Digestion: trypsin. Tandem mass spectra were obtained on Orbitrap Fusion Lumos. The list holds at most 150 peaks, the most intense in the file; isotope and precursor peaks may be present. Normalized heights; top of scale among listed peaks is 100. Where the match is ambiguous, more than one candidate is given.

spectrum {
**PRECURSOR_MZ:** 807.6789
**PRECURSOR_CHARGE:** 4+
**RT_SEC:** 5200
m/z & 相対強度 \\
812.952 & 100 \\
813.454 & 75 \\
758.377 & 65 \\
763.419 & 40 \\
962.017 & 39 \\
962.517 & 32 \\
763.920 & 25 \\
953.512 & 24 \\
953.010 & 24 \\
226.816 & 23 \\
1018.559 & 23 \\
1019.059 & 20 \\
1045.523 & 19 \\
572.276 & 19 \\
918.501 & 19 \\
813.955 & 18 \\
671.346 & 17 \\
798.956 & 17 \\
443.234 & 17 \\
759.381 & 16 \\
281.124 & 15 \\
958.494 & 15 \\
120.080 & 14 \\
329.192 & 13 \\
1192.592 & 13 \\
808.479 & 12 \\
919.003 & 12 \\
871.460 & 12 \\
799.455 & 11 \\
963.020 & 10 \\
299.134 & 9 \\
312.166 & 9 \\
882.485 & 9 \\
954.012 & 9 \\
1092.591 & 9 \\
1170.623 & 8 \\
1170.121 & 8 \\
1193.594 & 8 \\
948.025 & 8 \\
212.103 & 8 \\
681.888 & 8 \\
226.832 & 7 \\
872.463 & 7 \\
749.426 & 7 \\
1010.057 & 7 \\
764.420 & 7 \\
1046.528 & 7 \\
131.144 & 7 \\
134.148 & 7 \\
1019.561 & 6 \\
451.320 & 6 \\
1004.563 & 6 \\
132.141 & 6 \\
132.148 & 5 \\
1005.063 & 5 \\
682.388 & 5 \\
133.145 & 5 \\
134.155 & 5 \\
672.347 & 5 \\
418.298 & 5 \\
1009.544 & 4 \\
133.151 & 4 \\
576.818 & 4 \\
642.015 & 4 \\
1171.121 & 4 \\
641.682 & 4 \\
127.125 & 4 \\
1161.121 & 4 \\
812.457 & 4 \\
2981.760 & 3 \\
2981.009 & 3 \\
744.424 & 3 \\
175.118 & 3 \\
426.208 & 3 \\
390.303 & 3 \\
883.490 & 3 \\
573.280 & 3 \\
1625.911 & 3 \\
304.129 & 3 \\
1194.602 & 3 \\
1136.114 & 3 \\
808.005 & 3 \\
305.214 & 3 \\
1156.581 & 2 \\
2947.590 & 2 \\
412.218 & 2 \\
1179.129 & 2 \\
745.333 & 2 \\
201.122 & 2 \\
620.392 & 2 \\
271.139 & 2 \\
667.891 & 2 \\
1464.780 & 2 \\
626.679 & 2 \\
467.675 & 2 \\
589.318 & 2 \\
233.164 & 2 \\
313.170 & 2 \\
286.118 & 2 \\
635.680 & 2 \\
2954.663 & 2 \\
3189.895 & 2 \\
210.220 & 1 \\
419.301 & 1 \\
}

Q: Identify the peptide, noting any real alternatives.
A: (tmtpro)-ITTFDNRPLYVPNSLFSSISVENPGR
Conf.: confident, 99%

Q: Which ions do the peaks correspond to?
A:
812.95  b11 2+
813.45  b11 2+ isotope
758.38  y7
763.42  b10 2+
962.02  b14 2+
962.52  b14 2+ isotope
763.92  b10 2+ isotope
953.51  b14-H2O 2+ isotope
953.01  b14-H2O 2+
1018.56  b15 2+
1019.06  b15 2+ isotope
1045.52  y10
572.28  y5
918.50  b13 2+
813.96  b11 2+ 2nd isotope
671.35  y6
443.23  y4
759.38  y7 isotope
281.12  int. PNS-H2O
958.49  y9
120.08  imm. F
329.19  y3
1192.59  y11
919.00  b13 2+ isotope
871.46  y8
963.02  b14 2+ 2nd isotope
299.13  int. PNS
312.17  y3-NH3
882.49  b5
954.01  b14-H2O 2+ 2nd isotope
1170.62  b18-H2O 2+ isotope
1170.12  b18-H2O 2+
1193.59  y11 isotope
212.10  int. PN
681.89  b9 2+
872.46  y8 isotope
764.42  b10 2+ 2nd isotope
1046.53  y10 isotope
131.14  reporter
134.15  reporter
1019.56  b15 2+ 2nd isotope
132.14  reporter
132.15  reporter
682.39  b9 2+ isotope
133.15  reporter
134.16  reporter
672.35  y6 isotope
418.30  b1
1009.54  b15-H2O 2+
133.15  reporter
576.82  b7 2+
1171.12  b18-H2O 2+ 2nd isotope
127.13  reporter
175.12  y1
426.21  y4-NH3
390.30  a1
883.49  b5 isotope
573.28  y5 isotope
1194.60  y11 2nd isotope
305.21  tag ion
412.22  int. PNSL
1179.13  b18 2+
201.12  int. SL
620.39  b3
313.17  y3-NH3 isotope
419.30  b1 isotope

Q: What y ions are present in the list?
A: y1, y3, y4, y5, y6, y7, y8, y9, y10 and y11.

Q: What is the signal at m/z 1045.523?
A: m/z 1045.523: y10, the last 10 residues (SSISVENPGR), charge 1+.

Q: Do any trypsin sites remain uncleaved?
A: Count: 0.

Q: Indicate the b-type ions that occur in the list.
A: b1, b3, b5, b7, b9, b10, b11, b13, b14, b15 and b18.